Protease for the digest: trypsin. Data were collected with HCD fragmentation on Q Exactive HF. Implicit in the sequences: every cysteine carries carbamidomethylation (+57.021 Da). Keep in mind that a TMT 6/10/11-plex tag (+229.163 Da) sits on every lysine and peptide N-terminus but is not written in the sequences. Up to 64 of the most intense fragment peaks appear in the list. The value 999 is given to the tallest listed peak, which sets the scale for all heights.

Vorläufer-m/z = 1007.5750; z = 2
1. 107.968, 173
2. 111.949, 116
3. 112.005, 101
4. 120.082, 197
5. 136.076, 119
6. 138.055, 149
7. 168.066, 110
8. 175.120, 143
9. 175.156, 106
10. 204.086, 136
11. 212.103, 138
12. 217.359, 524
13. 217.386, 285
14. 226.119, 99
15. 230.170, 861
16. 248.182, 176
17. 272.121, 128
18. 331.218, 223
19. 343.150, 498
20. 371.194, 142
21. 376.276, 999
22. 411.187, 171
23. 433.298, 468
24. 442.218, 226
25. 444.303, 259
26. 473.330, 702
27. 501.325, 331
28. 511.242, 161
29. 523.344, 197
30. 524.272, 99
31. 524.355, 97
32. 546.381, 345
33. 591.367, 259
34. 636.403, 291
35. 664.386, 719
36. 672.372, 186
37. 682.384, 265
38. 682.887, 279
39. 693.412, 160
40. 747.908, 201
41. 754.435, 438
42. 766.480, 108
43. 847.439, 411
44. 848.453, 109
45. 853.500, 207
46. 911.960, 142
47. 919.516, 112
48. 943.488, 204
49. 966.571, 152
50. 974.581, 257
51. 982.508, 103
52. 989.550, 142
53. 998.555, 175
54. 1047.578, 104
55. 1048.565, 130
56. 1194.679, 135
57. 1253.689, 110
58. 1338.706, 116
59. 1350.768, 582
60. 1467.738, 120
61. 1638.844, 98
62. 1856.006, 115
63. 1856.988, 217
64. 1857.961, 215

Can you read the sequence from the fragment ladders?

At charge 2+, a precursor m/z of 1007.5750 gives a neutral mass of 2013.135 Da.

y series from the C-terminal end, starting value H2O + H+ (19.018):
y1 376.276: +357.258 = K(+229.16)
y2 433.298: +57.022 = G
y4 591.367: +158.069 = a gap that could be A + S, or G + T
y5 754.435: +163.068 = Y
y6 853.500: +99.065 = V
y7 966.571: +113.071 = L/I
y9 1253.689: +287.118 = a gap that could be T + W
Gap between the last y ion and the whole peptide (MH+): 760.45 = a gap (residues unknown)

Take a proton (1.007) as the start and read the b series from the N-terminus:
b1 331.218: +330.211 = T with the terminal +229.16
b2 444.303: +113.085 = L/I
b3 501.325: +57.022 = G
b4 664.386: +163.061 = Y
b? 1048.565: +384.179 = a gap (residues unknown)

The complement of y 1253.689 lies 97.08 from b 664.386: P

These steps get as far as TLGYP[gap 287.118]LVY[gap 158.069]GK, leaving the gaps open. L = Leu or Ile.

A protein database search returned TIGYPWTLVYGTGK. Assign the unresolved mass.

WT accounts for the 287.118 gap (calc. 287.127).
GT accounts for the 158.069 gap (calc. 158.069).
Calculated mass 2013.134 Da; observed 2013.135 Da.

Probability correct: 99%
Identified fragments:
* 136.076 = imm Y
* 230.170 = cleaved tag
* 331.218 = b1
* 376.276 = y1
* 433.298 = y2
* 444.303 = b2
* 473.330 = a3
* 501.325 = b3
* 591.367 = y4
* 664.386 = b4
* 754.435 = y5
* 853.500 = y6
* 966.571 = y7
* 998.555 = precursor-H2O^2
* 1048.565 = b7
* 1253.689 = y9
* 1350.768 = y10